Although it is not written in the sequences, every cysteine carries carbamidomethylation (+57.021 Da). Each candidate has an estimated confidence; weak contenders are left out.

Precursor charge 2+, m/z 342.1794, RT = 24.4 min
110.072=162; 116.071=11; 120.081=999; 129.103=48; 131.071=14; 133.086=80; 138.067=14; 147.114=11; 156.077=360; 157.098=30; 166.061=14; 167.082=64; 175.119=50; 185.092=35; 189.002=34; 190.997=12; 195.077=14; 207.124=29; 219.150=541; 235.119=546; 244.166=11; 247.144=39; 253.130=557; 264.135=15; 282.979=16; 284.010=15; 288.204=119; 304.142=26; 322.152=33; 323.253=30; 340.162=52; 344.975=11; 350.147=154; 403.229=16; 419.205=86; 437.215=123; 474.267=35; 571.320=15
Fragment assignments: 156.077 y(1)+, 253.130 y(2)+, 340.162 y(3)+, 437.215 y(4)+, 247.144 b(2)+, 138.067 y(1)-H2O+, 235.119 y(2)-H2O+, 322.152 y(3)-H2O+, 419.205 y(4)-H2O+, 219.150 a(2)+, 157.098 internal PS-CO, 167.082 internal PS-H2O, 185.092 internal PS, 110.072 Imm-H, 120.081 Imm-F
Proposed peptide: VFPSPH
Certainty: very likely
Molecular formula: C33H46N8O8; Calculated monoisotopic mass: 682.3439 Da; Matched intensity: 82%; Bond coverage: 4 of 5; Species: Homo sapiens; Neutral mass: 682.344 Da; Order not shown by the fragments: V1-F2

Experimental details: Sample organism: Homo sapiens. Fragmentation by HCD.